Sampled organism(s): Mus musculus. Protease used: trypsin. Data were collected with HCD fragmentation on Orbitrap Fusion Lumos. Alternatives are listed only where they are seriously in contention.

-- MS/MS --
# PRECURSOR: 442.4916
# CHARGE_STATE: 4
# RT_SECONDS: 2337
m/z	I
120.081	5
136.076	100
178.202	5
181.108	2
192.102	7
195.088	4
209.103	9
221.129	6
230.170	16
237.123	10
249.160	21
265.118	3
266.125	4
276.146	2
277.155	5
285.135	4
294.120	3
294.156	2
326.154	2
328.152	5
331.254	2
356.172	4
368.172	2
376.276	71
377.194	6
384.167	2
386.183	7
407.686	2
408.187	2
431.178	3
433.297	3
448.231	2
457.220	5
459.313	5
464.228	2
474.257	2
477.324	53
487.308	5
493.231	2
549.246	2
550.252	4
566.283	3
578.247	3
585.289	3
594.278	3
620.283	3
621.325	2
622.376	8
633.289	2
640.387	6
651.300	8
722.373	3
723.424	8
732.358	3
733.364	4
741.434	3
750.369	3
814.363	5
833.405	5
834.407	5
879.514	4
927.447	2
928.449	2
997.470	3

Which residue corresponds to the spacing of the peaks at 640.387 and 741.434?
The spacing of 101.047 matches threonine (T), whose residue mass is 101.048.

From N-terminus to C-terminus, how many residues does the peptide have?
The peptide has 13 residues.

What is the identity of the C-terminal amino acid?
K, that is, lysine.

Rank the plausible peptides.
IYTFHAHGVTYTK[+229.1629]
P(correct): 0.99

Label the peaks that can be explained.
Y immonium 136.076, y_1 376.276, y_2 477.324, a_2 249.160, whole tag 230.170, int(YT-CO) 237.123, int(HA) 209.103, y_4-H2O 723.424, y_3-H2O 622.376, int(TFH) 386.183, y_3 640.387, int(TFHA) 457.220, b_2 277.155, y_2-H2O 459.313, F immonium 120.081, y_6-H2O 879.514, int(FH) 285.135, int(HG) 195.088, b_6 733.364, int(AHG) 266.125, int(FHA) 356.172, int(YT) 265.118, y_4 741.434, b_8^2 464.228, int(HGV) 294.156, int(HA-CO) 181.108, b_8 927.447, int(YTFH) 549.246, int(TFH-H2O) 368.172, int(FHAH) 493.231

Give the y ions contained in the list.
y1, y2, y3 and y4.

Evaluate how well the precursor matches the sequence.
Theory gives m/z 442.4911; the error is then +1.0 ppm.

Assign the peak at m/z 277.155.
The identity of the m/z 277.155 peak is b_2: the first 2 residues (IY), charge 1+.